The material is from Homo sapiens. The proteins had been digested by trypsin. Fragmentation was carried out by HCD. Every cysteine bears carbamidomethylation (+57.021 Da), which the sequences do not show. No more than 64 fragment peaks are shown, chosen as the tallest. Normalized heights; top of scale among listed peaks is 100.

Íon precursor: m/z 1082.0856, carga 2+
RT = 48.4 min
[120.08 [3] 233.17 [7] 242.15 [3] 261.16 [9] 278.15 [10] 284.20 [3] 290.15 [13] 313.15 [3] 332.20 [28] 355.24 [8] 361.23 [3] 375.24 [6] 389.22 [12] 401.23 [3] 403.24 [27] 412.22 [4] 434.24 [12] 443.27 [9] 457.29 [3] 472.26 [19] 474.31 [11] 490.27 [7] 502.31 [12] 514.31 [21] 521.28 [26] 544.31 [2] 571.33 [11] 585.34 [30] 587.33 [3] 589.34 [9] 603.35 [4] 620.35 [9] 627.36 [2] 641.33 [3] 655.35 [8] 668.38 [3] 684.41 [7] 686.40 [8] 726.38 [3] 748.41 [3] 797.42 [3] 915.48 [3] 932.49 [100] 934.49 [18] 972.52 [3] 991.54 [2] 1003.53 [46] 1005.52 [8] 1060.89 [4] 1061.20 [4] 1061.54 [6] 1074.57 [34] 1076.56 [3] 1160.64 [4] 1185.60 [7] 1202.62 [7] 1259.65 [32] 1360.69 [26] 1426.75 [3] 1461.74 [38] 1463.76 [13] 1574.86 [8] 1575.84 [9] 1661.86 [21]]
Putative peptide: LFAAVSITTGQAAPSQVSGVMK
ID confidence: 0.99
Mods: none | Elemental formula: C95H159N25O30S | Bonds covered: 17 of 21 | From protein: Ephrin type-A receptor 7 (EPHA7, Q15375) | Location: 430-451 | Neutral mass: 2162.157 Da | Residues whose order the peaks leave open: L1-F2, P14-S15, G19-V20, M21-K22
Ions assigned:
mz,ion
932.49,y9
1003.53,y10
1461.74,y15
1074.57,y11
1259.65,y13
332.20,b3
403.24,b4
1360.69,y14
521.28,y5
1661.86,y17
290.15,internal-FAA
389.22,internal-FAAV
502.31,b5
434.24,y4
571.33,b6-18
474.31,a5
278.15,y2
261.16,b2
589.34,b6
620.35,y6
1202.62,y12
684.41,b7-18
1185.60,y12-17
233.17,a2
375.24,a4
412.22,internal-PSQV
1160.64,b12
242.15,internal-AAV
748.41,y7
120.08,imm. F
313.15,internal-PSQ